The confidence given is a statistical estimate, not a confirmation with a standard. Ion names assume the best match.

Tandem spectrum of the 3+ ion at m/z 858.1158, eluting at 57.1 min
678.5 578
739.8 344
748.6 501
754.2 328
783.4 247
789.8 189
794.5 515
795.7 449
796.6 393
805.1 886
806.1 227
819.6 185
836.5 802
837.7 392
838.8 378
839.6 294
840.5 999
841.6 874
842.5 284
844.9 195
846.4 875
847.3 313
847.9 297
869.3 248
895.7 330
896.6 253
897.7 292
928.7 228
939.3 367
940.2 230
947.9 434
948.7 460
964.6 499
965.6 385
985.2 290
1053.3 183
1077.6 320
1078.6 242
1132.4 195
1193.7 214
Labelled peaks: 678.5 = y6+, 748.6 = b14++, 783.4 = b7+, 789.8 = y15++, 805.1 = b15++, 836.5 = y8+, 837.7 = y8+ 13C, 869.3 = b16++, 895.7 = y17++, 897.7 = b17++, 947.9 = b18++, 964.6 = y9+, 965.6 = y9+ 13C, 1053.3 = b20++, 1077.6 = y10+, 1078.6 = y10+ 13C, 1132.4 = b22++
Suggested sequence: KENPNTVLVDNGDVIQGTPLGTYK
Match confidence: 90%
Mods: none; Formula: C112H182N30O39; Theoretical neutral mass: 2571.3180 Da; Error: +2.9 ppm; Explained intensity: 43%; Bonds covered: 9 of 23; Measured neutral mass: 2571.326 Da; Order not fixed by the main ion series: K1-V7, L8-V9, D10-V14, P19-L20, G21-T22, Y23-K24

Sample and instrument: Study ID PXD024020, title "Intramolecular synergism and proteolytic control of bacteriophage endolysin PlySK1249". Organisms in this study: Streptococcus agalactiae FSL S3-026 and Streptococcus dysgalactiae subsp. equisimilis SK1249. Cleaved with trypsin. Low-resolution MS/MS; allow 0.5 m/z on fragment masses.